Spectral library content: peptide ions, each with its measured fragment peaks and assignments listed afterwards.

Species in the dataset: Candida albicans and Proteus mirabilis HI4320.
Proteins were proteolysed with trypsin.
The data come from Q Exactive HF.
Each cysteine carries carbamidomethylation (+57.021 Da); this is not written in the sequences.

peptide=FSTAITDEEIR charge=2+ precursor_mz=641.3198
120.081 100 immonium F
129.102 22
130.086 8
136.075 8
141.102 16
147.112 12
155.081 5
157.133 7
158.092 5 y1-NH3
159.077 5
162.091 5
169.097 31
171.076 6
173.092 6
175.118 19 y1
183.112 7
185.128 6
186.124 23
197.128 5
200.139 10
201.122 15
207.112 11 a2
214.119 7
215.138 7
217.059 6
219.149 28
228.134 9
238.118 5
240.134 36
242.113 6 int STA-H2O
246.181 6
247.143 10
260.124 5 int STA
268.164 6
270.106 6
288.203 14 y2
300.133 7
302.822 9
309.155 9
310.157 10
318.144 13 b3-H2O
325.223 5
327.210 7
332.227 7
354.221 5
361.187 9
380.192 6
381.195 9
389.180 5 b4-H2O
414.272 25
487.295 8
546.285 13 y4
661.314 8 y5
742.443 5
743.449 6
762.361 29 y6
807.447 5
875.439 17 y7
876.459 5
946.478 9 y8
970.573 8
982.505 5
1047.523 9 y9
1134.560 5 y10
Confidence in the match: 99%

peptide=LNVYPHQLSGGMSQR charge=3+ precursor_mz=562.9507
120.081 5
127.087 9
129.102 18
130.086 7
136.076 59 immonium Y
138.066 6
141.102 11
143.117 5
147.113 16
155.081 8
155.093 13
157.133 8
158.093 7 y1-NH3
162.102 9
166.061 23
169.097 9
175.119 26 y1
178.133 11
183.113 36
183.149 6
185.165 9
186.124 30 int NV-CO
194.081 6
197.129 6
200.140 12 a2
207.124 16 int PH-CO
211.109 22 b2-NH3
214.118 16 int NV
215.139 5
218.001 8
223.156 24
228.134 58 b2
235.119 100 int PH
235.145 9
249.098 11
249.159 10
251.149 21
266.124 22 int HQ
272.172 8
282.181 22
286.152 6 y2-NH3
327.201 7 b3
361.196 9
363.177 25 int PHQ
373.186 5 y3-NH3
379.207 5 int HQL
390.209 10 y3
407.203 5
445.244 10
550.766 8 y10^2
578.269 6 y5
635.290 23 y6
655.394 19
722.325 55 y7
835.409 56 y8
857.486 8
875.521 8
945.448 9 y9-H2O
946.440 14 y9-NH3
963.468 51 y9
1012.247 5
1100.536 9 y10
1101.519 8
1197.563 17
Confidence in the match: 99%

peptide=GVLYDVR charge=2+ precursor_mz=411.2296
120.081 3
129.102 64 a2
136.076 17 immonium Y
142.098 6
147.112 1
149.515 1
157.097 9 b2
157.108 1 y1-H2O
157.133 1
158.092 9 y1-NH3
175.119 29 y1
185.163 1
187.107 5 int DV-CO
215.104 2 int DV
216.647 3
239.149 1
249.158 7 int LY-CO
256.174 1 y2-H2O
257.161 8 y2-NH3
274.187 100 y2
277.155 1 int LY
279.096 3 int YD
302.795 1
302.828 3
364.311 1
372.189 3 y3-NH3
389.213 9 y3
392.181 5 int LYD
552.278 14 y4
665.358 18 y5
776.984 1
Confidence in the match: 99%

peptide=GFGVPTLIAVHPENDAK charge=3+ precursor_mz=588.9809
120.081 81 immonium F
129.102 73 y1-H2O
130.086 10 y1-NH3
147.112 12 y1
171.113 23 int AV
177.102 100 a2
181.097 53 int PT-H2O
185.129 4 int IA
187.145 13 int TL-CO
199.108 32 int PT
199.180 5 int LI-CO
205.097 76 b2
215.140 10 int TL
216.135 4
216.986 4
217.005 4
217.097 6
218.150 24 y2
227.104 6 int PE
227.176 5 int LI
230.076 3 int ND
231.149 7
235.120 8 int HP
237.135 4 int VH
262.119 86 b3
268.166 4
286.155 4
290.161 3
294.182 38 int PTL-H2O
298.213 5 int LIA
308.171 8 int AVH
312.191 33 int PTL
315.181 14
333.193 25
346.153 6
383.230 6
397.285 11
399.258 4 int TLIA
421.255 6 int IAVH
425.275 8 int PTLI
430.194 4 y4-NH3
447.220 8 y4
448.231 3
456.172 17 int PEND
468.317 4
478.303 5
496.311 13 int PTLIA
499.216 4
527.212 4 int PENDA
534.340 3
576.263 7 y5
593.233 6
595.382 5 int PTLIAV
655.303 5 y6-H2O
656.298 6
673.315 78 y6
732.440 4
763.339 4
792.363 11 y7-H2O
810.373 16 y7
909.443 8 y8
980.476 18 y9
1093.554 9 y10
1246.638 3
Confidence in the match: 99%

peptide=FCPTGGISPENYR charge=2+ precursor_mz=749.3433
120.081 100 immonium F
129.102 4
130.087 2
133.043 5 immonium C(cam)
136.076 4 immonium Y
143.118 2 int GI-CO
146.096 5
158.092 2 y1-NH3
159.091 2
165.102 84
171.113 21 int GI
175.119 12 y1
181.098 4 int PT-H2O
191.118 17
199.107 13 int PT
201.123 5 int IS
202.086 5
216.097 4 int TGG
217.098 2
218.062 2
218.498 2
238.118 4 int PTG-H2O
246.058 2
256.130 3 int PTG
258.090 3 int CP
274.052 2
280.111 9 a2
291.080 14
301.188 3
302.801 3
304.161 4
308.106 19 b2
313.151 15 int PTGG
338.183 5 y2
341.143 5 int PEN
398.239 8
426.233 6 int PTGGI
428.170 2
435.197 5 y3-NH3
452.224 12 y3
495.252 2
504.208 2 int PENY
513.266 2 int PTGGIS
618.291 2
661.292 9 y5-NH3
678.318 29 y5
679.330 7
685.381 5
704.378 2
735.343 3
765.352 42 y6
878.433 10 y7
935.457 15 y8
975.438 2
992.480 40 y9
1075.523 2 y10-H2O
1093.526 25 y10
1103.502 5
1104.475 2
1128.534 4
1146.551 2
1172.562 6 y11-H2O
1173.552 7 y11-NH3
1190.577 64 y11
Confidence in the match: 99%